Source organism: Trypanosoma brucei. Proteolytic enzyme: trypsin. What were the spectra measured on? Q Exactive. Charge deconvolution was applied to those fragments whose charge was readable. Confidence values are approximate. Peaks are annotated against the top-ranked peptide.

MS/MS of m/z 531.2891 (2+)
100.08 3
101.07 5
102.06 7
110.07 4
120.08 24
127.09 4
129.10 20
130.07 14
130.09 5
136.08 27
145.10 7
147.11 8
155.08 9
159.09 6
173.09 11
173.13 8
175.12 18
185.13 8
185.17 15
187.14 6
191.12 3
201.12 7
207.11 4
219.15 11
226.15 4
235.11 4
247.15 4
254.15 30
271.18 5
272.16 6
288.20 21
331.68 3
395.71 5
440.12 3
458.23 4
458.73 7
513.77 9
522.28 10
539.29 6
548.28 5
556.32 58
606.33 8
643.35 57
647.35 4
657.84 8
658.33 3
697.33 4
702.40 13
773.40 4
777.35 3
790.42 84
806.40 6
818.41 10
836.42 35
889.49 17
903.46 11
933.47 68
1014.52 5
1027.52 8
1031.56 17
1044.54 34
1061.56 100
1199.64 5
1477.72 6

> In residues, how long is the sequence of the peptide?
10 residues long.

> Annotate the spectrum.
175.12 = y1 +R; 288.20 = y2 +L; 556.32 = y5 +PGN; 643.35 = y6 +S; 790.42 = y7 +F; 395.71 = y7++; 889.49 = y8 +V; 173.09 = b2 +AT; 272.16 = b3 +V; 271.18 = y2-NH3; 539.29 = y5-NH3; 773.40 = y7-NH3; 155.08 = b2-H2O; 254.15 = b3-H2O; 145.10 = a2; 522.28 = precursor-H2O++; 173.13 = internal TV-CO; 201.12 = internal TV; 207.11 = internal FS-CO; 219.15 = internal VF-CO; 235.11 = internal FS; 247.15 = internal VF; 120.08 = F immonium

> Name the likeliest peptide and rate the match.
  ATVFSPGNLR (99%)